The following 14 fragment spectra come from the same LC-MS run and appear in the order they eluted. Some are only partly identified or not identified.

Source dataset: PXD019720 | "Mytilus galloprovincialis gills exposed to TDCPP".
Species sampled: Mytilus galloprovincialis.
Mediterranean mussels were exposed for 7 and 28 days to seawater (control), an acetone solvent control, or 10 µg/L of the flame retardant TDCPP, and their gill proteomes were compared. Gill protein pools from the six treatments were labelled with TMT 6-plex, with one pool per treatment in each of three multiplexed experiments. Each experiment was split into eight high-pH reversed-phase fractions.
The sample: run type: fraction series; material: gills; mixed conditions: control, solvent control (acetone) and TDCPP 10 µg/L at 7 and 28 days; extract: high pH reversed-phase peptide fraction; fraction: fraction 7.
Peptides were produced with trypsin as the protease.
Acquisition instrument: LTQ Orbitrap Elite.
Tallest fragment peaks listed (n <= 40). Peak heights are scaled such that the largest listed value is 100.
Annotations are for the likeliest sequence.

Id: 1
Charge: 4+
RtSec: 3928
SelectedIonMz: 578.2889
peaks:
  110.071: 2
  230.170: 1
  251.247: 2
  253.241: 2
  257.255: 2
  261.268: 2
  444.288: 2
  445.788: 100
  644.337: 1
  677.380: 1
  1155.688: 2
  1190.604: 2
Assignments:
1190.604  y8
644.337  y9++
110.071  imm H
230.170  whole tag
Suggested sequence: [TMT6plex]-SHDGYSFPPC[Carbamidomethyl]SNK[TMT6plex]EAR, toss-up, 60%

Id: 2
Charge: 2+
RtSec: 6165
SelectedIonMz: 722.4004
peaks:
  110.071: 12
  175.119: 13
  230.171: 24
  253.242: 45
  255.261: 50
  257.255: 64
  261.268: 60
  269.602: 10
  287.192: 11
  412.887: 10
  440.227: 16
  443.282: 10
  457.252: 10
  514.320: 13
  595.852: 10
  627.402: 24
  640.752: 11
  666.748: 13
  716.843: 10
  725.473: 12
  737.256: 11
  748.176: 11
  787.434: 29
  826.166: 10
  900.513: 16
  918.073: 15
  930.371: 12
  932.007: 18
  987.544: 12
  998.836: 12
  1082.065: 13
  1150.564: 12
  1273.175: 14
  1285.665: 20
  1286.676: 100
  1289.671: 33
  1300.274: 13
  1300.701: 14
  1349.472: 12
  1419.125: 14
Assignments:
175.119  y1
457.252  y4
287.192  b1
443.282  b3
514.320  b4
627.402  b5
787.434  b6
900.513  b7
987.544  b8
440.227  y4-NH3
230.171  whole tag
Suggested sequence: [TMT6plex]-GGVALC[Carbamidomethyl]LSPQGR, near certain, 99%
Molecular formula: C58[13C]4H107N18[15N]O18S; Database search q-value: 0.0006; From protein: Epithelial splicing regulatory protein 1/2 (MGAL_10B028398, A0A8B6F6B0); Protein positions: 252-263

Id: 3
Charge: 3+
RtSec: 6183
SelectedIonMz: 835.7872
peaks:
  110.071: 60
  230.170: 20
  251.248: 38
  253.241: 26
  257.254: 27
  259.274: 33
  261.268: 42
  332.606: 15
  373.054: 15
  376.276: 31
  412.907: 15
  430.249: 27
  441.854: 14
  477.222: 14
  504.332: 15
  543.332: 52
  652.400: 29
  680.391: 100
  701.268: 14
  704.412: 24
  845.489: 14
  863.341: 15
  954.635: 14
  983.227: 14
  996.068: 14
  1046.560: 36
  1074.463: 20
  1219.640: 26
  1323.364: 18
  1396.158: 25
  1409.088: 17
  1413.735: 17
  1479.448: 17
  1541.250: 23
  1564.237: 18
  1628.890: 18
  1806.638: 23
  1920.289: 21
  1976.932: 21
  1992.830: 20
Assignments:
376.276  y1
504.332  y2
704.412  y4
1046.560  y7
430.249  b2
543.332  b3
680.391  b4
652.400  a4
110.071  imm H
230.170  whole tag
Suggested sequence: [TMT6plex]-EAIHHTLQQTANDLEAQK[TMT6plex], very likely, 90%
Molecular formula: C102[13C]8H179N29[15N]2O35; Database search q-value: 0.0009; From protein: Tektin (MGAL_10B039022, A0A8B6CY60); Protein positions: 240-257

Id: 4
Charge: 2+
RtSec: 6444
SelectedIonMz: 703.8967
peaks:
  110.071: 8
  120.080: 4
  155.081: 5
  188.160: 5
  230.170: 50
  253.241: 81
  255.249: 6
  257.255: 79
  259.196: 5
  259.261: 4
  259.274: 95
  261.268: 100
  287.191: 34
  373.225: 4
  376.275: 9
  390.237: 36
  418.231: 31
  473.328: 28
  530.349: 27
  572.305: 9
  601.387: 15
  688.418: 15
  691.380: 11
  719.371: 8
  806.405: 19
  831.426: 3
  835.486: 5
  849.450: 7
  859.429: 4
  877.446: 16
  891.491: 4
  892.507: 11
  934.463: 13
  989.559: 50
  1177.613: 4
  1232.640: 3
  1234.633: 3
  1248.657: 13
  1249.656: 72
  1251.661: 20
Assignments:
376.275  y1
473.328  y2
530.349  y3
601.387  y4
688.418  y5
835.486  y6
892.507  y7
989.559  y8
287.191  b1
418.231  b2
572.305  b4
719.371  b5
806.405  b6
877.446  b7
934.463  b8
859.429  b7-H2O
259.196  a1
390.237  a2
691.380  a5
849.450  a7
120.080  imm F
230.170  whole tag
Suggested sequence: [TMT6plex]-GMPGFSAGPK[TMT6plex], near certain, 99%
Molecular formula: C58[13C]8H105N13[15N]2O16S; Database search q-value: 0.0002; From protein: Isovaleryl-CoA dehydrogenase, mitochondrial (MGAL_10B069098, A0A8B6BRE1); Protein positions: 230-239

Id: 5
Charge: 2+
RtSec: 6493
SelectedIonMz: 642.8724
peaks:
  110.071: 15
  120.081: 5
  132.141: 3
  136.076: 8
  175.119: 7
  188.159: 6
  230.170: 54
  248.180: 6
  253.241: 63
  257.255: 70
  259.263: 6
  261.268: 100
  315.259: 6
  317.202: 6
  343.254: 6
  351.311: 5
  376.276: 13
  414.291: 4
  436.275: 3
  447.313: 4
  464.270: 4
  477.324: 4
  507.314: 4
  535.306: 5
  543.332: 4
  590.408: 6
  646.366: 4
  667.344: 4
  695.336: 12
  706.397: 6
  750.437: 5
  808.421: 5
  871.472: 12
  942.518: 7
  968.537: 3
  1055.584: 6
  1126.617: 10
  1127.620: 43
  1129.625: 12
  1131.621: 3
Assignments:
376.276  y1
477.324  y2
590.408  y3
750.437  y4
968.537  y6
317.202  b1
464.270  b2
535.306  b3
695.336  b4
808.421  b5
436.275  a2
507.314  a3
667.344  a4
120.081  imm F
230.170  whole tag
Suggested sequence: [TMT6plex]-SFAC[Carbamidomethyl]LTK[TMT6plex], very likely, 90%
Molecular formula: C52[13C]8H99N11[15N]2O15S; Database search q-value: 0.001; From protein: Ubiquitin fusion degradation protein 1 (MGAL_10B074245, A0A8B6GXN4); Protein positions: 141-147

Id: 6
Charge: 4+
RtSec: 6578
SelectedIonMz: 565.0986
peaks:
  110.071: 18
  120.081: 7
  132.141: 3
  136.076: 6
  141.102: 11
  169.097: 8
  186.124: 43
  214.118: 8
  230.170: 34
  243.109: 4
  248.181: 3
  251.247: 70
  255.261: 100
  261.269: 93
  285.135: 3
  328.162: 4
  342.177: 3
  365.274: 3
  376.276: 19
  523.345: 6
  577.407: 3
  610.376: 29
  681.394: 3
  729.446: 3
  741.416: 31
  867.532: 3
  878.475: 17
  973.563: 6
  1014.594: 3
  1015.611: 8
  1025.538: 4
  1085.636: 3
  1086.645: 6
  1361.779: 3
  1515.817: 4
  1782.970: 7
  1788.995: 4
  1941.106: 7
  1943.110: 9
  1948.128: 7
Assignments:
376.276  y1
1015.611  b5
1086.645  b6
1361.779  b9
681.394  b9++
120.081  imm F
136.076  imm Y
230.170  whole tag
Suggested sequence: [TMT6plex]-K[TMT6plex]GIEEAFGAYK[TMT6plex]K[TMT6plex], very likely, 90%
Molecular formula: C94[13C]16H177N19[15N]4O26; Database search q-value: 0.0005; From protein: IF rod domain-containing protein (MGAL_10B045472, A0A8B6FYZ0); Protein positions: 262-273

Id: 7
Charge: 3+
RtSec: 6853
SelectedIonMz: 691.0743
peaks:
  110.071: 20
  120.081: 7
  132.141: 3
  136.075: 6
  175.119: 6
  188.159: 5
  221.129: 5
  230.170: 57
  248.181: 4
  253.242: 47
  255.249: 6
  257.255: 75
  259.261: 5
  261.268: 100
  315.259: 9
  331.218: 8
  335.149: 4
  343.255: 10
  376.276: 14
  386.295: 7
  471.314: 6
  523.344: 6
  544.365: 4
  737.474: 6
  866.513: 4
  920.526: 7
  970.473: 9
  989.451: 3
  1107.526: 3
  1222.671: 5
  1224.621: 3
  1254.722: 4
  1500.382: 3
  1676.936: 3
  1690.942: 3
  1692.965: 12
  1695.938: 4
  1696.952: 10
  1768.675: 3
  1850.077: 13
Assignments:
376.276  y1
523.344  y2
737.474  y4
866.513  y5
343.255  b1
471.314  b2
1695.938  b10
315.259  a1
544.365  a3
120.081  imm F
230.170  whole tag
Suggested sequence: [TMT6plex]-LQTM[Oxidation]K[TMT6plex]EELTFK[TMT6plex], very likely, 90%
Molecular formula: C85[13C]12H162N17[15N]3O26S; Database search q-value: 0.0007; From protein: Lamin B (MGAL_10B030651, A0A8B6EC67); Protein positions: 216-226

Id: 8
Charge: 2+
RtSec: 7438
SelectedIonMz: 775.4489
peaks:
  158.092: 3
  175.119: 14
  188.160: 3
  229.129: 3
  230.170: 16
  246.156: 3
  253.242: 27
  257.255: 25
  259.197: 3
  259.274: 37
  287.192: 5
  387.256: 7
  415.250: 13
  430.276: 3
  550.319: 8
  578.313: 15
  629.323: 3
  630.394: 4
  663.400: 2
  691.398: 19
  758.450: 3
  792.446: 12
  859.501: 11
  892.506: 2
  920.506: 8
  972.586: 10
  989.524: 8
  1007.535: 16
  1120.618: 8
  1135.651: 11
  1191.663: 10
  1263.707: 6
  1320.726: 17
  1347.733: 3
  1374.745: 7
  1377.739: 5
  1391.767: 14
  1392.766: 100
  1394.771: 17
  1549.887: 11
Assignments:
175.119  y1
246.156  y2
430.276  y4
630.394  y6
758.450  y7
859.501  y8
972.586  y9
1135.651  y10
1263.707  y11
287.192  b1
415.250  b2
578.313  b3
691.398  b4
792.446  b5
920.506  b6
1007.535  b7
1120.618  b8
1191.663  b9
158.092  y1-NH3
229.129  y2-NH3
989.524  b7-H2O
259.197  a1
387.256  a2
550.319  a3
663.400  a4
892.506  a6
1549.887  precursor
230.170  whole tag
Suggested sequence: [TMT6plex]-GQYLTQSLAIAR, near certain, 99%
Molecular formula: C66[13C]4H117N18[15N]O20; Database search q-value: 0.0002; From protein: Prostaglandin-H2 D-isomerase / glutathione transferase (MGAL_10B019345, A0A8B6GEG5); Protein positions: 58-69

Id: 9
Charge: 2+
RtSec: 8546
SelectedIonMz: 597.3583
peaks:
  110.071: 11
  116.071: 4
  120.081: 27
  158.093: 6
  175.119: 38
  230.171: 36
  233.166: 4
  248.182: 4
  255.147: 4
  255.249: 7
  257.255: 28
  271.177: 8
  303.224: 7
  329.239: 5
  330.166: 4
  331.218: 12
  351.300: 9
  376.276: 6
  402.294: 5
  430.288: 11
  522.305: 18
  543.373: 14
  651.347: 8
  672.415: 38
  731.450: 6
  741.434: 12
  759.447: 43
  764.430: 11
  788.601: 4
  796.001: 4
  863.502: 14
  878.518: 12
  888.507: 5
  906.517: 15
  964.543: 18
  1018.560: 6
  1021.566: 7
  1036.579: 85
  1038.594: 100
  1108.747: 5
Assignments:
175.119  y1
522.305  y4
651.347  y5
764.430  y6
329.239  b1
430.288  b2
543.373  b3
672.415  b4
906.517  b6
158.093  y1-NH3
271.177  y2-NH3
888.507  b6-H2O
402.294  a2
878.518  a6
120.081  imm F
230.171  whole tag
Suggested sequence: [TMT6plex]-VTLEFSLR, near certain, 99%
Molecular formula: C52[13C]4H93N12[15N]O15; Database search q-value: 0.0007; From protein: Integrase catalytic domain-containing protein (MGAL_10B092800, A0A8B6CXB1); Protein positions: 2-9

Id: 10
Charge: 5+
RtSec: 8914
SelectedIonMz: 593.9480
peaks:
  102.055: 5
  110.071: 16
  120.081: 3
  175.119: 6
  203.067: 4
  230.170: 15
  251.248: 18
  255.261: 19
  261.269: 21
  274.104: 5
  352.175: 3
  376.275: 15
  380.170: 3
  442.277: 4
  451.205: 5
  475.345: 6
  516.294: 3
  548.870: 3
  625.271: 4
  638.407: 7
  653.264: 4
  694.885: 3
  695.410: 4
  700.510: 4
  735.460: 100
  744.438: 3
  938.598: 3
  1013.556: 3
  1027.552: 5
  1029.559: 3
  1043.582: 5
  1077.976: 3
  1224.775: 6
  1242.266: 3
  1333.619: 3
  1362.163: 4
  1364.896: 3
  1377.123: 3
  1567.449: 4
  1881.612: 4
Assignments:
376.275  y1
475.345  y2
638.407  y3
735.460  y4
1043.582  y7
700.510  b2
1224.775  b7
203.067  internal-SD
274.104  internal-SDA
380.170  internal-AGNH
102.055  imm E
110.071  imm H
230.170  whole tag
Suggested sequence: [TMT6plex]-IK[TMT6plex]PLANEIAAVSDAAGNHPYVK[TMT6plex], very likely, 90%
Molecular formula: C126[13C]12H224N31[15N]3O37; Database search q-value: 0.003; From protein: MICOS complex subunit MIC60 (MGAL_10B032260, A0A8B6F587); Protein positions: 549-570

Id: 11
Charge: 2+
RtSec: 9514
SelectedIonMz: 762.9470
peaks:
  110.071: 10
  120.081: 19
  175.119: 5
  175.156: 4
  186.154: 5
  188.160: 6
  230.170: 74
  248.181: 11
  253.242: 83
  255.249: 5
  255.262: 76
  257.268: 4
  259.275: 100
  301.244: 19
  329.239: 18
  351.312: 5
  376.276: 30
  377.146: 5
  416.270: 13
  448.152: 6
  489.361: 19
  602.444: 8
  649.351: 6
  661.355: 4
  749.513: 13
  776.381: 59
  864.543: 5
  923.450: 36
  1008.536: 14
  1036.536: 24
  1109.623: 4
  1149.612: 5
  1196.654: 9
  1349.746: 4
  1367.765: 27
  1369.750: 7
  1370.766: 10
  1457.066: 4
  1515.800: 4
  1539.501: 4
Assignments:
376.276  y1
489.361  y2
602.444  y3
749.513  y4
864.543  y5
1109.623  y7
1196.654  y8
329.239  b1
416.270  b2
661.355  b4
776.381  b5
923.450  b6
1036.536  b7
1149.612  b8
301.244  a1
1008.536  a7
377.146  internal-NDF
448.152  internal-SMND
120.081  imm F
230.170  whole tag
Suggested sequence: [TMT6plex]-VSMNDFIIK[TMT6plex], near certain, 99%
Molecular formula: C64[13C]8H119N13[15N]2O18S; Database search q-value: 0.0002

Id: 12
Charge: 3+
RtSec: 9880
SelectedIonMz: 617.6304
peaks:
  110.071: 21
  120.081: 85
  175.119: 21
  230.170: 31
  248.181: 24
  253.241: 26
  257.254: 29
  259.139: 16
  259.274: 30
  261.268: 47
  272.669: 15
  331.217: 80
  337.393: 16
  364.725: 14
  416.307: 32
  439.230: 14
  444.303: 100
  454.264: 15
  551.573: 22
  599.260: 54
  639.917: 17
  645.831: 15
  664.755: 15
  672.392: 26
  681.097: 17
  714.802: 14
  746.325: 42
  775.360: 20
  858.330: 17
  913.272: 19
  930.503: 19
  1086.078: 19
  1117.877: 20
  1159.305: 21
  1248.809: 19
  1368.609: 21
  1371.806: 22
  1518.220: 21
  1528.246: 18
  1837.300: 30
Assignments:
175.119  y1
439.230  y3
599.260  y4
746.325  y5
331.217  b1
444.303  b2
672.392  b4
259.139  y2-NH3
416.307  a2
120.081  imm F
230.170  whole tag
Suggested sequence: [TMT6plex]-TIPMDGNFFC[Carbamidomethyl]YTR, near certain, 99%
Molecular formula: C80[13C]4H124N19[15N]O23S2; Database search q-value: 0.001

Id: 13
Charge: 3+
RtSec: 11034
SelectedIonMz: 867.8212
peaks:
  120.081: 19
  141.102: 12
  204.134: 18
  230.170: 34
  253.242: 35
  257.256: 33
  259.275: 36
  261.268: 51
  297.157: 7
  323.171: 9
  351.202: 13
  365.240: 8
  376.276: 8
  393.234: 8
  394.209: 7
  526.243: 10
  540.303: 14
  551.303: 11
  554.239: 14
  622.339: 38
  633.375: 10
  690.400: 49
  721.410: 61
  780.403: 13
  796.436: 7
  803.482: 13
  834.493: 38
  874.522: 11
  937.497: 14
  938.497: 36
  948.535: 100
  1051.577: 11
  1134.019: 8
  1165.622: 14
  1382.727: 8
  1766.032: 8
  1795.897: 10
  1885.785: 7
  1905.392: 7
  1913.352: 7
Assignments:
376.276  y1
633.375  y4
690.400  y5
803.482  y6
874.522  y7
551.303  b3
622.339  b4
721.410  b5
834.493  b6
948.535  b7
297.157  internal-PQA
323.171  internal-PPQ
394.209  internal-PPQA
554.239  internal-PPQAC[Carbamidomethyl]
120.081  imm F
230.170  whole tag
Suggested sequence: [TMT6plex]-SFSAVINPPQAC[Carbamidomethyl]ILAIGGAEK[TMT6plex], near certain, 99%
Molecular formula: C111[13C]8H195N27[15N]2O33S; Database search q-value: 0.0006; From protein: Acetyltransferase component of pyruvate dehydrogenase complex (MGAL_10B087080, A0A8B6D7A5); Protein positions: 428-448

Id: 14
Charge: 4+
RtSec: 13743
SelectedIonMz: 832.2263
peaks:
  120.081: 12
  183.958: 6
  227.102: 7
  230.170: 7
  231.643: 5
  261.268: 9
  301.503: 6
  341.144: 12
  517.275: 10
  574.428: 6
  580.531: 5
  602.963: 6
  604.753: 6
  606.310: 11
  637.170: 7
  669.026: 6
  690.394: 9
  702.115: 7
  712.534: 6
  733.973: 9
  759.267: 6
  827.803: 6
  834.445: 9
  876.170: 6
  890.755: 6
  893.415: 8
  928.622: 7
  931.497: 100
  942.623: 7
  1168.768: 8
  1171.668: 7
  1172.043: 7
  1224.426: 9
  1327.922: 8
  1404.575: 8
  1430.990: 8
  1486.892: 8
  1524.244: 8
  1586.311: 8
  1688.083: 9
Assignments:
517.275  y5
834.445  y8
931.497  y9
928.622  b4
341.144  internal-PEN
120.081  imm F
230.170  whole tag
Suggested sequence: [TMT6plex]-LDLK[TMT6plex]PVLEETIVPENFVPLGFPTGSR, toss-up, 60%